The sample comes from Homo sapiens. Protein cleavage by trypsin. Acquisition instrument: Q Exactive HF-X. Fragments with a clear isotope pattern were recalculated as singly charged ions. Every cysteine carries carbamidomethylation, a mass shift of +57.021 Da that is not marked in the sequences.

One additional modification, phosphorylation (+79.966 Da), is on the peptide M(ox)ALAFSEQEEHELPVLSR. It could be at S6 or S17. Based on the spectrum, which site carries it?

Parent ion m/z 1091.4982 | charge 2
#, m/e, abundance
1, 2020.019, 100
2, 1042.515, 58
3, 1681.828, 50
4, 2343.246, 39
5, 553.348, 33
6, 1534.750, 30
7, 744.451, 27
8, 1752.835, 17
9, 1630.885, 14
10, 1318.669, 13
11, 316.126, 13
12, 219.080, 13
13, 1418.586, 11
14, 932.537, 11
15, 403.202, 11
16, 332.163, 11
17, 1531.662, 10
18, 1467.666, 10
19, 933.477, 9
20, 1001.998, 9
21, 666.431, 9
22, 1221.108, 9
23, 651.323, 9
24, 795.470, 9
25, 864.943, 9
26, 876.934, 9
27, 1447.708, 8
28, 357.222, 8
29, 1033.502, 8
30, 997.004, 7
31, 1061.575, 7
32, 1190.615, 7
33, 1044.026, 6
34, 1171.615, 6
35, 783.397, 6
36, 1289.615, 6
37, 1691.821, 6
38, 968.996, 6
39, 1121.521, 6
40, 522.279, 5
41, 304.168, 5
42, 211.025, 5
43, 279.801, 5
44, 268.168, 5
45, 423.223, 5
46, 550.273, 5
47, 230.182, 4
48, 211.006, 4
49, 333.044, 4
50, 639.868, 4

Judged by y5 at 651.323, b12 at 1418.586 and b13 at 1531.662, the fit is to S17 and not to S6. The modified residue is S17: M(ox)ALAFSEQEEHELPVLS(ph)R.

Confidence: 99%
Peak labels: {"prec-H3PO4^2": 1042.515, "y14-H3PO4": 1681.828, "y5-H3PO4": 553.348, "y13-H3PO4": 1534.750, "y15-H3PO4": 1752.835, "y11-H3PO4": 1318.669, "b2": 219.080, "b12": 1418.586, "y8-H3PO4": 932.537, "b4": 403.202, "b3": 332.163, "b13": 1531.662, "y16-H3PO4^2": 933.477, "y6-H3PO4": 666.431, "y5": 651.323, "y7-H3PO4": 795.470, "y15-H3PO4^2": 876.934, "y12-H3PO4": 1447.708, "y3-H3PO4": 357.222, "y9-H3PO4": 1061.575, "y10-H3PO4": 1190.615, "y17-H3PO4^2": 968.996, "a5": 522.279, "a3": 304.168, "b3-CH4SO": 268.168, "b5": 550.273}